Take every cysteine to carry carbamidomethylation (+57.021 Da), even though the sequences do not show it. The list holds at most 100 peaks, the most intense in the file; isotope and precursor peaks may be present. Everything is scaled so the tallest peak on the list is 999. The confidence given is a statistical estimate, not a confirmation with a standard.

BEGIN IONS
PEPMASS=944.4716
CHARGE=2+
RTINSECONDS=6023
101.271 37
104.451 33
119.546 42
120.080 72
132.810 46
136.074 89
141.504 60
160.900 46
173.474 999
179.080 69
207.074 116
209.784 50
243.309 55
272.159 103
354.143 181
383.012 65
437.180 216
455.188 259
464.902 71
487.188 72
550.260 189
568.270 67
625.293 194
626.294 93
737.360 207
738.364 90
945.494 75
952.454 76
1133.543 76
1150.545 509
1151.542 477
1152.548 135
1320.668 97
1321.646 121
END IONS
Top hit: [Carbamyl]-YFTLGLPTGGTPLGCYK (90%)
Modifications: carbamylation on the N-terminus; Calculated mass: 1886.9237 Da; Intensity explained: 65%; Backbone bonds with an ion: 8 of 16; Protein: Glucosamine-6-phosphate isomerase (ROHU_014421, A0A498NSS4); Residues: 34-50; Protein's organism: Labeo rohita
Annotation:
imm. F	120.08
imm. Y	136.07
a1	179.08
b1	207.07
int(TLG)	272.16
b2	354.14
b3-18	437.18
b3	455.19
b4-18	550.26
b4	568.27
b5	625.29
b5 isotope	626.29
y6	737.36
y6 isotope	738.36
y9	952.45
b11-18	1133.54
y11	1150.55
y11 isotope	1151.54
y11 2nd isotope	1152.55
y13	1320.67

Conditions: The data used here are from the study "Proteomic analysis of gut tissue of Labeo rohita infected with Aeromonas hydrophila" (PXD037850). The sample is from Labeo rohita. Sample conditions: material: intestine tissue; treatment: vehicle (PBS injection); time: 48 hours post infection. The proteins were cleaved with trypsin. For these measurements the instrument was Orbitrap Fusion and fragmentation was done by HCD.